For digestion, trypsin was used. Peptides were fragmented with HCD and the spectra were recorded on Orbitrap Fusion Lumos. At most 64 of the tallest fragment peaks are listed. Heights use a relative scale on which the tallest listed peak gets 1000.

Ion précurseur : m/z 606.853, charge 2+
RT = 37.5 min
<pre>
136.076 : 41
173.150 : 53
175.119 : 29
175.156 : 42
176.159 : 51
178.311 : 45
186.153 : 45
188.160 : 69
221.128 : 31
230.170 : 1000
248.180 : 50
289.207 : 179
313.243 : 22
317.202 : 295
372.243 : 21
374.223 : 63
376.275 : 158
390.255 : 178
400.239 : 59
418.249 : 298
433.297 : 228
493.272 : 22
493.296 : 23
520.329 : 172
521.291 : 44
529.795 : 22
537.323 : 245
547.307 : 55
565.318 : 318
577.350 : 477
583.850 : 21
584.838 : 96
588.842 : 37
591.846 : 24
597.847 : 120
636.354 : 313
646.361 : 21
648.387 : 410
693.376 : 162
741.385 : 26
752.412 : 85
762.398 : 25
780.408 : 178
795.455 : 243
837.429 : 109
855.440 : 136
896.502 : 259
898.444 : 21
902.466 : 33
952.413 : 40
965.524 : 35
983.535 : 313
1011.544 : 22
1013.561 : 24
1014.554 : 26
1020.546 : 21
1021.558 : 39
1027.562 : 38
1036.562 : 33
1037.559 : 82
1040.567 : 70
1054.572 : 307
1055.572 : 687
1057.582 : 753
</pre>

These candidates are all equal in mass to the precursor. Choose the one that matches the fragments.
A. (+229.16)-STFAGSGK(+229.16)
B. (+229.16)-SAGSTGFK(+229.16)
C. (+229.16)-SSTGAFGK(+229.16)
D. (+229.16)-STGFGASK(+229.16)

(+229.16)-STFAGSGK(+229.16), labeled A.

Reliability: 0.99
What each peak is: 376.275 y1, 433.297 y2, 520.329 y3, 577.350 y4, 648.387 y5, 795.455 y6, 896.502 y7, 317.202 b1, 418.249 b2, 565.318 b3, 636.354 b4, 693.376 b5, 780.408 b6, 837.429 b7, 400.239 b2-18, 547.307 b3-18, 762.398 b6-18, 289.207 a1, 390.255 a2, 537.323 a3, 752.412 a6, 597.847 precursor-18^2, 230.170 intact tag